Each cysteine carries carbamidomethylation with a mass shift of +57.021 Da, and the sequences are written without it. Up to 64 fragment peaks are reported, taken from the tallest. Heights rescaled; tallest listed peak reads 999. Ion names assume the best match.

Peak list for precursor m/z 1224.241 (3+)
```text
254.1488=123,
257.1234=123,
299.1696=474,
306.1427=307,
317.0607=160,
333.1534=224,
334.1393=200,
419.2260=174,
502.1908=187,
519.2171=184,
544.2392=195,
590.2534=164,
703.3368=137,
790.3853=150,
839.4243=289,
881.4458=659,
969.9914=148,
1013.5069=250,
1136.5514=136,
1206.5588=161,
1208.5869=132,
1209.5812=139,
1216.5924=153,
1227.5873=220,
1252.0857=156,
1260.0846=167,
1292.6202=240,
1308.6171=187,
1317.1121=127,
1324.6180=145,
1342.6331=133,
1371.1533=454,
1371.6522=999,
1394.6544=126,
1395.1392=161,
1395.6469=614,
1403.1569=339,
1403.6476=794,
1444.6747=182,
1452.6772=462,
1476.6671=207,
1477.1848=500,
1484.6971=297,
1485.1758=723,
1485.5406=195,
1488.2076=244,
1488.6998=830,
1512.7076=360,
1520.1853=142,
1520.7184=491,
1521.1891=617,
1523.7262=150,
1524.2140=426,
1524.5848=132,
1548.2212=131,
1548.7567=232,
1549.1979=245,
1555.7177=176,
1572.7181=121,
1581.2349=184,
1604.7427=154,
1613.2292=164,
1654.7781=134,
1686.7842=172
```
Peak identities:
ion	m/z
y7	881.4458
y11	1308.6171
y13^2+	790.3853
y16^2+	969.9914
y17^2+	1013.5069
y19^2+	1136.5514
y20^2+	1216.5924
y21^2+	1260.0846
y22^2+	1324.6180
y24^2+	1403.6476
y25^2+	1485.1758
y26^2+	1520.7184
y28^2+	1613.2292
y29^2+	1686.7842
b3	299.1696
b25^2+	1395.6469
y22-CH4SO^2+	1292.6202
y24-CH4SO^2+	1371.6522
y24-H2O^2+	1394.6544
y24-NH3^2+	1395.1392
y25-NH3^2+	1476.6671
y26-CH4SO^2+	1488.6998
y28-CH4SO^2+	1581.2349
y28-NH3^2+	1604.7427
y29-CH4SO^2+	1654.7781
int. NAA	257.1234
int. AAY	306.1427
Ranking:
#1 INAFNAAYGTESCVM[Oxidation]SFIVN[Deamidated]RPSNEPGFYLER	more likely than not
#2 INAFNAAYGTESCVM[Oxidation]SFIVNRPSN[Deamidated]EPGFYLER	less likely
The fragments leave the site open.
Measured neutral mass: 3669.701 Da

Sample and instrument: The sample was prepared from Phaeodactylum tricornutum. Recorded for this sample: material: cells. Proteolysis was carried out with trypsin. The peptides were measured on Q Exactive Plus.